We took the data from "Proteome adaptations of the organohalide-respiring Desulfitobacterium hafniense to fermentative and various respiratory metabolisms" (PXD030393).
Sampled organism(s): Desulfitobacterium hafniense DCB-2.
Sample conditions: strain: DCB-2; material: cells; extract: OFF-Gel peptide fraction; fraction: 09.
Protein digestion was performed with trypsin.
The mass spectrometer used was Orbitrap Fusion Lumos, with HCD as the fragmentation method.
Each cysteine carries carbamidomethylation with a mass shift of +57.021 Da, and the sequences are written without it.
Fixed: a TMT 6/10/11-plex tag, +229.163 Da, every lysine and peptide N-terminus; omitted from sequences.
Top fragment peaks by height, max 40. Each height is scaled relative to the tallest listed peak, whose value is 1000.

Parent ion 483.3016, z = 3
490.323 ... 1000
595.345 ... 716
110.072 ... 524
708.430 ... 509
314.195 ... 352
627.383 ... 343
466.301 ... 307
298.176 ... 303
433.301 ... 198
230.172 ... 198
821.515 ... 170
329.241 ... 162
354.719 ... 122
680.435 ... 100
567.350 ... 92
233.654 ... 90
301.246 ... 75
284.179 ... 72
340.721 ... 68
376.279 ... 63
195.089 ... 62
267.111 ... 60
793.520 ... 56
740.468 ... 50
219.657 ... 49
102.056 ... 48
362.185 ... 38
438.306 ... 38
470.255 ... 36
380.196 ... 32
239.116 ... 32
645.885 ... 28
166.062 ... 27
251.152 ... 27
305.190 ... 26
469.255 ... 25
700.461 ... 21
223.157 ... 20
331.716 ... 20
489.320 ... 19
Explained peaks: y1 at 376.279; y2 at 433.301; y3 at 490.323; y4 at 627.383; y4(2+) at 314.195; y5 at 740.468; b1 at 329.241; b2 at 466.301; b2(2+) at 233.654; b3 at 595.345; b3(2+) at 298.176; b4 at 708.430; b4(2+) at 354.719; b5 at 821.515; a1 at 301.246; a2 at 438.306; a3 at 567.350; a4 at 680.435; a5 at 793.520; internal HG at 195.089; internal IH-CO at 223.157; internal HE-CO at 239.116; internal IH at 251.152; internal HE at 267.111; internal HEL-H2O at 362.185; internal HEL at 380.196; Imm-E at 102.056; Imm-H at 110.072; cleaved tag at 230.172
Proposed peptides:
* VHELIHGGK (confidence 99%)
Modified residues: only the fixed ones
Precursor error: +8.1 ppm
Intensity explained: 94%
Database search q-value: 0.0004
Residues whose order the peaks leave open: none